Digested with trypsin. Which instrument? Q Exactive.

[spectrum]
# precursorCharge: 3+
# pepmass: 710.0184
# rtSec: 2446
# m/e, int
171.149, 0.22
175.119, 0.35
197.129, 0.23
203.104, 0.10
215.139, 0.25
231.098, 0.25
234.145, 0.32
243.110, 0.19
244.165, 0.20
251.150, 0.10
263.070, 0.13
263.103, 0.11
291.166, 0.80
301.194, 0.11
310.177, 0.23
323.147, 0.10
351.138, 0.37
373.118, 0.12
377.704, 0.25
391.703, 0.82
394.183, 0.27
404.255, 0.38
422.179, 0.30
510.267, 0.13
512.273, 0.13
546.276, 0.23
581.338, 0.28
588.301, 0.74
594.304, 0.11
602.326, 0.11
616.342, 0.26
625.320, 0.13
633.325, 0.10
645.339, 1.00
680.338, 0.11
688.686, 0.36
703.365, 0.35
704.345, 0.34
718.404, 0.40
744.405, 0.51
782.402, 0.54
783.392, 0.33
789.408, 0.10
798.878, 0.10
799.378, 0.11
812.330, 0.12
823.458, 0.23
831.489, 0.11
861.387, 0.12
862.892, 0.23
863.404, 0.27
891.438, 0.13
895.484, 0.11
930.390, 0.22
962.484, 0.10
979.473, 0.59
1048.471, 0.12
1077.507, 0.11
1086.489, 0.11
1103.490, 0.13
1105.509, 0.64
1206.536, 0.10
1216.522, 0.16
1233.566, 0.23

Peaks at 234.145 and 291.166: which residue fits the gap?
The spacing of 57.021 matches glycine (G), whose residue mass is 57.021.

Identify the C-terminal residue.
Lysine, K.

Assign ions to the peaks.
234.145 y2
291.166 y3
404.255 y4
703.365 y7
863.404 y8
1048.471 y10
1105.509 y11
1233.566 y12
546.276 b4
895.484 b7
512.273 b8(2+)
633.325 b11(2+)
798.878 b14(2+)
862.892 b15(2+)
1216.522 y12-NH3
831.489 b7-CH4SO
688.686 precursor-CH4SO(3+)
704.345 precursor-NH3(3+)
243.110 int(QGG)
799.378 b14(2+) 13C

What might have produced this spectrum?
M(ox)REILHVQGGQC(cam)GNQIGSK, probability 99%